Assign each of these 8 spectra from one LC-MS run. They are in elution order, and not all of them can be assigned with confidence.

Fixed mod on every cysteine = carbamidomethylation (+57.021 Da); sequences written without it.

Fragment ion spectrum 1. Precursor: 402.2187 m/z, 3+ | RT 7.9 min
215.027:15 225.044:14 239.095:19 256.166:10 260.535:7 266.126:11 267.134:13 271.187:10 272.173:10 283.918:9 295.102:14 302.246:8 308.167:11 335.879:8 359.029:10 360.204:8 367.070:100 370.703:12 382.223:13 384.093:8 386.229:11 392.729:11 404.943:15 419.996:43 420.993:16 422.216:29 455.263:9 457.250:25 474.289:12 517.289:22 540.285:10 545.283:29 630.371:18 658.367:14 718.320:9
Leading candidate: not identified

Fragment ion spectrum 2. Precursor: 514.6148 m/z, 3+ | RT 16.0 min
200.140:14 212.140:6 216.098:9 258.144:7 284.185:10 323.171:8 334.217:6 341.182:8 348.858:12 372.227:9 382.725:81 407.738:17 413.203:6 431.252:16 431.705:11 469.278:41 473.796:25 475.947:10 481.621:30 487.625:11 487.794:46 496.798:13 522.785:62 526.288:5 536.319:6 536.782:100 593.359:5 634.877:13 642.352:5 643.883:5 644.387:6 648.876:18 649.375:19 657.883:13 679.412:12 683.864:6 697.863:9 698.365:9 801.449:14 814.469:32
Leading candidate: not identified

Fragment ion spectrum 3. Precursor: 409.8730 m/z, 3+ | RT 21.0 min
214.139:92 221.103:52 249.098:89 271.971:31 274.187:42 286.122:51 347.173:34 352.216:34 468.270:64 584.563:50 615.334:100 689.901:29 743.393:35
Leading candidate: EHFAQFGHVR
Confidence in the match: good, 90%
Modifications: none
Formula: C56H78N18O14
Monoisotopic mass: 1226.5945 Da
Intensity explained: 52%
Fragment annotation:
249.098 → b2-H2O
274.187 → y2
347.173 → internal FAQ
468.270 → y4
615.334 → y5
743.393 → y6

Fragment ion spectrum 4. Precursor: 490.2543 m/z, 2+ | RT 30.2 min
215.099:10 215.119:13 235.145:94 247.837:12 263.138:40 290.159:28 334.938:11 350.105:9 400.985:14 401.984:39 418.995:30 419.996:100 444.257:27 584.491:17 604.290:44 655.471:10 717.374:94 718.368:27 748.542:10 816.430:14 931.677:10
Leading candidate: YVLCTAPR
Confidence in the match: good, 90%
Modifications: only the fixed ones
Formula: C43H70N12O12S
Monoisotopic mass: 978.4957 Da
Intensity explained: 48%
Fragment annotation:
235.145 → a2
263.138 → b2
444.257 → y4
604.290 → y5
717.374 → y6
816.430 → y7

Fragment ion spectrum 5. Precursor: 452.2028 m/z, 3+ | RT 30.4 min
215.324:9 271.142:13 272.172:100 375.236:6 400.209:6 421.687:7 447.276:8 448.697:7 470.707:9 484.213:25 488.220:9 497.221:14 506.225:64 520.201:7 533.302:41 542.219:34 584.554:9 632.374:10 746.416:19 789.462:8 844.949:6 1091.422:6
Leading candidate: no confident match

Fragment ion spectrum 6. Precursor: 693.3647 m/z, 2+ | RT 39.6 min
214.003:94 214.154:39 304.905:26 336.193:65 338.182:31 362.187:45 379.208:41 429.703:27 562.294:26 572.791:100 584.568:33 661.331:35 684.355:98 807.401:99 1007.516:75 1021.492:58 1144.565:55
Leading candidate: LQHALEDQIYR
Confidence in the match: fair, 80%
Fragment annotation:
214.154 → a2
338.182 → y2
362.187 → b3-NH3
379.208 → b3
562.294 → y4-NH3
572.791 → y9²⁺
684.355 → precursor-H2O²⁺
807.401 → b7
1007.516 → y8
1144.565 → y9

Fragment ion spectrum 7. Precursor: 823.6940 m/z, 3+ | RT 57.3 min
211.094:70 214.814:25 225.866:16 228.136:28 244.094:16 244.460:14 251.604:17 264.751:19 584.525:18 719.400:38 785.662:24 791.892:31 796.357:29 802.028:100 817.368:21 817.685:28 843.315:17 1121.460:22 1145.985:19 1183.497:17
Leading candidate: no confident match

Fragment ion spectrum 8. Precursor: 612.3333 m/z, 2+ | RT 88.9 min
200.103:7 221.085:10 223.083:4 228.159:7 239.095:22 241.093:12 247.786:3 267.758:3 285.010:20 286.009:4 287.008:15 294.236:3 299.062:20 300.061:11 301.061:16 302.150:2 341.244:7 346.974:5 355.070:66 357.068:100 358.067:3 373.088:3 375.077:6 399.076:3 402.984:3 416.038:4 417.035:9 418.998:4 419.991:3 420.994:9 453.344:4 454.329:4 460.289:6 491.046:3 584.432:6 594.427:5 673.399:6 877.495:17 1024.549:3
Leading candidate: GAAFGFNVIATR
Confidence in the match: fair, 70%
Fragment annotation:
200.103 → b3
460.289 → y4
673.399 → y6
877.495 → y8
1024.549 → y9

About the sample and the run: The sample originates from Homo sapiens. HepG2 cell lysates were digested in solution with trypsin. Peptides were enriched with pan anti-Kla or pan anti-Kac antibody beads in NETN buffer, eluted with 0.1% TFA, and analysed label-free on a Q Exactive HF. Experimental condition: strain: HepG2; material: cells; health: hepatoblastoma; genotype: SIRT1 knockout; extract: lysine lactylation peptide enrichment (pan anti-Kla). The proteins were cleaved with trypsin. The instrument was Q Exactive HF, and the fragmentation method was HCD.